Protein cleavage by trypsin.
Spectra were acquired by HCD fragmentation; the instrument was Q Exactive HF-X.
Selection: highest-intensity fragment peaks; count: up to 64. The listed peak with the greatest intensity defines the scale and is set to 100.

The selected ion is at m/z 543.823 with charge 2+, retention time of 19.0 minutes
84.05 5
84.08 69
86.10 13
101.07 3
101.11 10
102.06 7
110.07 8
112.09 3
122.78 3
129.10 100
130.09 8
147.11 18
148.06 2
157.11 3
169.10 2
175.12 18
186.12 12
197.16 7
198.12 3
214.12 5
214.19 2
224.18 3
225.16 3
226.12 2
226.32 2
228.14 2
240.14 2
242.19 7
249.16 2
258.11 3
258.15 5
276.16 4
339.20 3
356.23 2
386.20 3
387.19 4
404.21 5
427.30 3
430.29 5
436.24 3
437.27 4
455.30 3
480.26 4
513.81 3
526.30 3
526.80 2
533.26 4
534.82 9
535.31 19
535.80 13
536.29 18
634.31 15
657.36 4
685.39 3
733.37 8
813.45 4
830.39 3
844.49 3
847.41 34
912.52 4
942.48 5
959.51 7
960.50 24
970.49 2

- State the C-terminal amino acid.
  Arginine (R)

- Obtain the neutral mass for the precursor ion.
  Neutral mass = 2 × (m/z − 1.00728) = 1085.631 Da.

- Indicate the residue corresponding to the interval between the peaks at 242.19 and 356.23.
  With a residue mass of 114.04, asparagine (N) matches the gap of 114.04.

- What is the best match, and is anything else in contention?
  1) KLNELSARR (very likely)

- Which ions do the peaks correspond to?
  imm(E-H2O) (84.05) | imm(K-NH3) (84.08) | imm(L/I) (86.10) | a1 (101.11) | imm(E) (102.06) | imm(R-NH3) (112.09) | y1-H2O (157.11) | y1 (175.12) | a2 (214.19) | b2-H2O (224.18) | b2-NH3 (225.16) | b2 (242.19) | b3-NH3 (339.20) | b3 (356.23) | precursor-H2O++ (534.82) | precursor-NH3++ (535.31) | b6 (685.39) | b8 (912.52)
Probably co-isolated: KLNVTEQEK, charge 2, m/z 544.80; its peaks: y1 (147.11) | y2 (276.16) | y3 (404.21) | b4 (455.30) | y4 (533.26) | y5 (634.31) | y6 (733.37) | b7 (813.45) | y7 (847.41) | y8 (960.50)